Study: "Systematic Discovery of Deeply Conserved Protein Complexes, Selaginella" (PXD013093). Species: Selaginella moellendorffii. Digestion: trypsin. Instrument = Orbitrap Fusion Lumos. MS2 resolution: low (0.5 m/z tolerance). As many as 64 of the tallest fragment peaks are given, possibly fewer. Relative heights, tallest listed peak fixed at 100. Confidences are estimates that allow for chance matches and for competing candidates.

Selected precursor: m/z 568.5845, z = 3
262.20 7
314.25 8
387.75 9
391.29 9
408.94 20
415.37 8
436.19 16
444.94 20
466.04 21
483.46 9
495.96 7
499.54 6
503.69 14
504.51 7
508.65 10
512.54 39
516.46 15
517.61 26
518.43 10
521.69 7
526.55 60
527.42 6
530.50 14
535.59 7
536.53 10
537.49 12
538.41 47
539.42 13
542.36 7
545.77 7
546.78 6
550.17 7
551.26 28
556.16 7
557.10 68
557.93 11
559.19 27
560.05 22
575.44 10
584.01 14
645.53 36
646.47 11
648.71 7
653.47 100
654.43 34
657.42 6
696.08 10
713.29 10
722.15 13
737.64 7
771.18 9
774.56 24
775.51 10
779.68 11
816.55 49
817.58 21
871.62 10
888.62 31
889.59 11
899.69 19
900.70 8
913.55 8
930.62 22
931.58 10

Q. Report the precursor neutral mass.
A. 1702.732 Da, from (m/z − 1.00728) × 3.

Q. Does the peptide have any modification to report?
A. No, nothing to report.

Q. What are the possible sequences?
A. KGQTTEENYDFEDK (prob. 99%)

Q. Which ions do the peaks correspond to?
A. 262.20 (y2+), 391.29 (y3+), 538.41 (y4+), 653.47 (y5+), 816.55 (y6+), 408.94 (y6++), 930.62 (y7+), 466.04 (y7++), 530.50 (y8++), 696.08 (y11++), 415.37 (b4+), 516.46 (b5+), 774.56 (b7+), 888.62 (b8+), 444.94 (b8++), 526.55 (b9++), 584.01 (b10++), 657.42 (b11++), 722.15 (b12++), 913.55 (y7-NH3+), 517.61 (b9-H2O++), 645.53 (b6+ or y10++), 779.68 (b13++ or y13-H2O++), 539.42 (y4+ isotope), 654.43 (y5+ isotope), 775.51 (b7+ isotope), 817.58 (y6+ isotope), 889.59 (b8+ isotope), 931.58 (y7+ isotope)

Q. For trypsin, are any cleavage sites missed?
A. The peptide has 1, after K1.

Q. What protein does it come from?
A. Serine hydroxymethyltransferase (SELMODRAFT_270660, D8RA85), residues 265 to 278; number of other genes with the same peptide: 1.